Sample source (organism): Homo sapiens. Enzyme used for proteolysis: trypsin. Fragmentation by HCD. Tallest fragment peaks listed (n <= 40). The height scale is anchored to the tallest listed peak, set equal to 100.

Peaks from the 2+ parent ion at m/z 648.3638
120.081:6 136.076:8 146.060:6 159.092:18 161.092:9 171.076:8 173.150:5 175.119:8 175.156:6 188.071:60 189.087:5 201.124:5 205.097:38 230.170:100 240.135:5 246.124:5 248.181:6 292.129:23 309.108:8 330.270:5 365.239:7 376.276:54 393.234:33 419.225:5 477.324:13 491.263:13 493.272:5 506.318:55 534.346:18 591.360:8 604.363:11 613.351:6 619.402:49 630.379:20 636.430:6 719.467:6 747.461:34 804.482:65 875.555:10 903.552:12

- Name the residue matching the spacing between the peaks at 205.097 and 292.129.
  The residue matching the gap of 87.032 is serine (S), residue mass 87.032.

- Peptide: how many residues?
  The peptide has 9 residues.

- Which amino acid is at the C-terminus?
  Tryptophan (W)

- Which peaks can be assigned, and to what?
  205.097,y1 +W
292.129,y2 +S
393.234,b1 +[+229.1629]-Y
506.318,b2 +I
619.402,b3 +L
747.461,b4 +Q
804.482,b5 +G
903.552,b6 +V
365.239,a1
719.467,a4
875.555,a6
161.092,internal TS-28
171.076,internal TS-18
189.087,internal TS
201.124,internal VT
136.076,Y immonium
159.092,W immonium
230.170,tag ion

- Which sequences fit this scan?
  - [+229.1629]-YILQGVTSW [very strong, 99%]

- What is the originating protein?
  Plasminogen (PLG, P00747), residues 772 to 780; number of other genes with the same peptide: 1.